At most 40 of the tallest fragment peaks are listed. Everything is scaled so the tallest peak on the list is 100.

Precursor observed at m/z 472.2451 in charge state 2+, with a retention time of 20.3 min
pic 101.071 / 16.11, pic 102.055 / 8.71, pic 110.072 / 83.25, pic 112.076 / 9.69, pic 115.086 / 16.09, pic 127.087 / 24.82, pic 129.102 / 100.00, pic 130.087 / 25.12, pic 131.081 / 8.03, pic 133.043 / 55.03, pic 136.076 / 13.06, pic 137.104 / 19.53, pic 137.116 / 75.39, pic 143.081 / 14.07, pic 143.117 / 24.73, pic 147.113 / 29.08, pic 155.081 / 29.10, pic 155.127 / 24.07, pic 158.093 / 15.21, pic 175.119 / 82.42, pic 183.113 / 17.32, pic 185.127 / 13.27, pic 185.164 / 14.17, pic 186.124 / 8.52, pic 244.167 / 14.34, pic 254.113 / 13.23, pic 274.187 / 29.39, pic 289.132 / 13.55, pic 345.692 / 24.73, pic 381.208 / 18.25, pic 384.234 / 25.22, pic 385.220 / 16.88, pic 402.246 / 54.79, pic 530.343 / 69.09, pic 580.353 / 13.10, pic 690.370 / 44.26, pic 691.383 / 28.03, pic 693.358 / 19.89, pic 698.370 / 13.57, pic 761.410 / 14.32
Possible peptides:
1) [-17.0265]-QAAC[+57.0215]KQVR (firm, 99%)
Monoisotopic mass: 942.4705 Da | Error: +5.4 ppm | Matched intensity: 45% | Cleavages seen: 6 of 7 | From protein: Myosin-9 (MYH9, P35579) | Location: 1831-1838 | Order not fixed by the main ion series: Q1-A2
Ions assigned: 175.119 = y1 | 530.343 = y4 | 133.043 = imm(C(cam)) | 402.246 = y3 | 690.370 = y5 | 274.187 = y2 | 155.081 = a2 | 384.234 = y3-H2O | 345.692 = y5²⁺ | 381.208 = y6²⁺ | 385.220 = y3-NH3 | 101.071 = imm(Q) | 158.093 = y1-NH3 | 761.410 = y6 | 254.113 = b3

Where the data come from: Derived from Homo sapiens. Experimental condition: material: breast tumour tissue (FFPE) spiked with super-SILAC mix. The enzyme used for digestion was trypsin. Note that fragmentation was by HCD.